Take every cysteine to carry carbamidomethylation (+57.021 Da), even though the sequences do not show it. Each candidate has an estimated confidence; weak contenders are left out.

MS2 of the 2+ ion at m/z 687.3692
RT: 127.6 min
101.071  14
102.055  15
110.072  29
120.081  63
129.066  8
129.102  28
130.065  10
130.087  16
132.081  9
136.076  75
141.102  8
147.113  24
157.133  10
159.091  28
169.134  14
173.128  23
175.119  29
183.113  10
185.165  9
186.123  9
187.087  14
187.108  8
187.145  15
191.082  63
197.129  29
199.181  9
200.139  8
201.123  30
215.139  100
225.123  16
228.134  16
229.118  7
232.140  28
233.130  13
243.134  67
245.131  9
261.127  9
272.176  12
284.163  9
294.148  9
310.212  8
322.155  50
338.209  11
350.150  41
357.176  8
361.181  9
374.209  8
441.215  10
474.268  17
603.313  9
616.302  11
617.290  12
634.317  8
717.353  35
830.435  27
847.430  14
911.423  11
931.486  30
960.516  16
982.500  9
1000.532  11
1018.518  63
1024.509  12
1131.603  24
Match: ELLSTLNELEGR
Chance of being right: 99%
Close rivals: nothing close
Modifications: none | Calculated mass: 1372.7198 Da | Bonds covered: 10 of 11 | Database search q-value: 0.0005 | Order taken from the database: E1-L2
Annotation: 175.119 [y1]; 232.140 [y2]; 361.181 [y3]; 474.268 [y4]; 603.313 [y5]; 717.353 [y6]; 830.435 [y7]; 931.486 [y8]; 1018.518 [y9]; 1131.603 [y10]; 243.134 [b2]; 225.123 [b2-H2O]; 338.209 [b3-H2O]; 102.055 [a1]; 215.139 [a2]; 357.176 [internal-LNE]

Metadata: Organisms in this study: Caenorhabditis elegans and Homo sapiens. Digestion protease: trypsin. Fragmentation by HCD; spectra measured on Q Exactive HF.